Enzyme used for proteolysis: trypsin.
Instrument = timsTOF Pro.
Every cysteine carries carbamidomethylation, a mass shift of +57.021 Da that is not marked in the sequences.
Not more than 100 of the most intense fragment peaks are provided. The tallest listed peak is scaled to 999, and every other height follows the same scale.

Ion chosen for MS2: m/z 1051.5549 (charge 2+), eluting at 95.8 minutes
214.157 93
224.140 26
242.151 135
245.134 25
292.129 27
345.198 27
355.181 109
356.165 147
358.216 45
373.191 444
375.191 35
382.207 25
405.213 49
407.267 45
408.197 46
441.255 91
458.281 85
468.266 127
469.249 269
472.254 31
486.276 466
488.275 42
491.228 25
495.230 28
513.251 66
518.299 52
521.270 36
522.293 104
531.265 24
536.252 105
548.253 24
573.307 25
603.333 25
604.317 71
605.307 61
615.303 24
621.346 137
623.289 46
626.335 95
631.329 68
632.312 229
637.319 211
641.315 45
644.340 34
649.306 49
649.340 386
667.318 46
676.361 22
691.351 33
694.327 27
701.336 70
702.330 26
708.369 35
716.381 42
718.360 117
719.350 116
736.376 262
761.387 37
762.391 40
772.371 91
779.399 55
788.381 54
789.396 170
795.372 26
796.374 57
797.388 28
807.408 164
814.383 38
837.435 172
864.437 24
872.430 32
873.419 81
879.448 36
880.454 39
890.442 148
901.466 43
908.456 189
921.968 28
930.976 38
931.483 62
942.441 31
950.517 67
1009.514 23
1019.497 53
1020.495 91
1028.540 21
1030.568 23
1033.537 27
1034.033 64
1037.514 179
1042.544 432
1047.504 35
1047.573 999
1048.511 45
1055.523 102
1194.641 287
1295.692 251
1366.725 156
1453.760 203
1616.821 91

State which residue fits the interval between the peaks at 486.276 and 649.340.
The distance between the peaks is 163.064, which fits the residue mass of tyrosine (Y), 163.063.

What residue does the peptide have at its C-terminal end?
It is lysine (K).

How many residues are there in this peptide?
A total of 18 residues.

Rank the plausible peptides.
QIMLYSATFPLTVDDFIK [almost certain]

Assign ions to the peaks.
mz,ion
407.27,y3
522.29,y4
637.32,y5
837.44,y7
950.52,y8
1047.57,y9
1194.64,y10
1295.69,y11
1453.76,y13
1616.82,y14
930.98,y16^2
242.15,b2
373.19,b3
486.28,b4
649.34,b5
736.38,b6
807.41,b7
908.46,b8
1055.52,b9
921.97,y16-H2O^2
224.14,b2-H2O
355.18,b3-H2O
356.17,b3-NH3
468.27,b4-H2O
469.25,b4-NH3
631.33,b5-H2O
632.31,b5-NH3
718.36,b6-H2O
719.35,b6-NH3
789.40,b7-H2O
890.44,b8-H2O
1037.51,b9-H2O
214.16,a2
345.20,a3
458.28,a4
621.35,a5
1042.54,parent-H2O^2
245.13,internal-IM
358.22,internal-IML
408.20,internal-MLY
495.23,internal-MLYS
641.32,internal-PLTVDD
931.48,y16^2 M+1

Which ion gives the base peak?
The peak at m/z 1047.573 belongs to y9, i.e. the last 9 residues (PLTVDDFIK), charge 1+.

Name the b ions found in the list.
b2, b3, b4, b5, b6, b7, b8 and b9.